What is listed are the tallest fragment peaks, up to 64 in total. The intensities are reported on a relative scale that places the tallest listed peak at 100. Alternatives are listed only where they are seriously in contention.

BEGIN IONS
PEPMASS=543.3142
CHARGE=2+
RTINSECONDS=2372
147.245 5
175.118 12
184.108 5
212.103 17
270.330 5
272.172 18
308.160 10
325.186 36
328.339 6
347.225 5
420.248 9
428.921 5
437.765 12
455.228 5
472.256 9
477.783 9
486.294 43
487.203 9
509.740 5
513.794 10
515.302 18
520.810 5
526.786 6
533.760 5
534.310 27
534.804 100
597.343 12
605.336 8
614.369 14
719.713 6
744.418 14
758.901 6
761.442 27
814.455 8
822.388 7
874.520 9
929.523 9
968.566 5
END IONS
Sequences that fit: {"NPLFVSRPR": "very high, 99%"}
Formula: C49H80N16O12
Precursor mass error: -0.3 ppm
Share of listed intensity explained: 78%
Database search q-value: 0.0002
Neutral mass: 1084.614 Da
Order not shown by the fragments: S6-R7
Assignments: y1 175.118, a2 184.108, b2 212.103, y2 272.172, b3-NH3 308.160, b3 325.186, y7++ 437.765, b4-NH3 455.228, b4 472.256, y8-NH3++ 477.783, y8++ 486.294, y4 515.302, precursor-H2O++ 534.310, precursor-NH3++ 534.804, y5-NH3 597.343, y5 614.369, y6-NH3 744.418, y6 761.442, b7 814.455, y7 874.520

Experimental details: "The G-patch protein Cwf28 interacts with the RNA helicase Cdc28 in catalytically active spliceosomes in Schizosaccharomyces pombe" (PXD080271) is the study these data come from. The biological source of the sample is Schizosaccharomyces pombe. Sample details: strain: h- cwf28-TAP::KanMX4; genotype: Cwf28 C-terminally TAP-tagged; material: tandem affinity purification eluate from cells; treatment: bait: Cwf28-TAP; medium: YE + 5S, 32 °C; extract: tandem affinity purification, tryptic digest. Digestion of the proteins employed trypsin. Run on LTQ Orbitrap Elite, fragmented with HCD.